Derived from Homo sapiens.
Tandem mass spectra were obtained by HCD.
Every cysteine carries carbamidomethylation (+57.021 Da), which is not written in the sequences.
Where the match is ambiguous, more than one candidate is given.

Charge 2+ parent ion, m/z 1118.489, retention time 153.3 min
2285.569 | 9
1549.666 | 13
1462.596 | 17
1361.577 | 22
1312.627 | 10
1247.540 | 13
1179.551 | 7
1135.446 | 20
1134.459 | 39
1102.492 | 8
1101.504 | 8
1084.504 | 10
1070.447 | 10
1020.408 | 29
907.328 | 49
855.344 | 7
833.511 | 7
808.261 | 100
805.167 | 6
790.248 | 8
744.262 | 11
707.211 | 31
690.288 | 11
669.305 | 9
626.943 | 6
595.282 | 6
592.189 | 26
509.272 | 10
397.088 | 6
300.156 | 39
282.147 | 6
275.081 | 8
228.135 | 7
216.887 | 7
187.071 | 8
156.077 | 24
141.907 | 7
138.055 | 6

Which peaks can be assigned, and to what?
156.077 → y1 +H
592.189 → y4 +CM[Oxidation]E
707.211 → y5 +D
808.261 → y6 +T
907.328 → y7 +V
1020.408 → y8 +L
1134.459 → y9 +N
1247.540 → y10 +L
1361.577 → y11 +N
1549.666 → y13 +ST
855.344 → y14++ +C
187.071 → b2 +EG
300.156 → b3 +L
744.262 → y6-CH4SO
790.248 → y6-H2O
282.147 → b3-H2O
509.272 → b5-H2O
669.305 → b6-H2O
1084.504 → b10-H2O
1312.627 → b12-NH3
228.135 → internal LN
275.081 → internal NC

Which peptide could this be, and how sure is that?
#1 EGLLNCSTNLNLVTDCM[Oxidation]EH (99%)

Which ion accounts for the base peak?
The signal at m/z 808.261 is annotated y6: the last 6 residues (TDCMEH), charge 1+.

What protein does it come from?
17-beta-hydroxysteroid dehydrogenase type 6 (HSD17B6, O14756), residues 252 to 270.

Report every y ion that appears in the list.
y1, y4, y5, y6, y7, y8, y9, y10, y11, y13 and y14.

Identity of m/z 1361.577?
The ion at m/z 1361.577 is y11, corresponding to the last 11 residues (NLNLVTDCMEH), charge 1+.